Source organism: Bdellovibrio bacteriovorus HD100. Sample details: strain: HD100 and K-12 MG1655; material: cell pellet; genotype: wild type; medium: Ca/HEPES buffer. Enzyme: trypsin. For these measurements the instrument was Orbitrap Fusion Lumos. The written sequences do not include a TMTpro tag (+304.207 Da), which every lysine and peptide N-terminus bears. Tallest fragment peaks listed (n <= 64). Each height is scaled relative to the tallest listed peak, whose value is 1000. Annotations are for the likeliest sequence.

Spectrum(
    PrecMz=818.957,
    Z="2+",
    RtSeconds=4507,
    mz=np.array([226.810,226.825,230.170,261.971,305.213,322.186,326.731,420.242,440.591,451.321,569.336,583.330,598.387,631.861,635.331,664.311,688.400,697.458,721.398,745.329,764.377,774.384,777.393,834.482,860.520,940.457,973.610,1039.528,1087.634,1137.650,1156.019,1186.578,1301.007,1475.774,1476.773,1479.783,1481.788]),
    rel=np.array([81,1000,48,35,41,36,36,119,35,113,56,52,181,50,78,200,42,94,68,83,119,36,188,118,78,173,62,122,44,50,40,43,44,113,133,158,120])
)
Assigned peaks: 451.321 -> y1 +K | 598.387 -> y2 +F | 697.458 -> y3 +V | 860.520 -> y4 +Y | 973.610 -> y5 +L | 420.242 -> b1 +D | 664.311 -> b3 +ED | 777.393 -> b4 +L | 940.457 -> b5 +Y | 1039.528 -> b6 +V | 305.213 -> intact tag
Peptide: DEDLYVFK
How sure: 99%
Other contenders: none in contention
Formula: C64[13C]14H119N11[15N]4O22; Monoisotopic mass: 1635.9005 Da; Matched intensity: 34%; Measured neutral mass: 1635.899 Da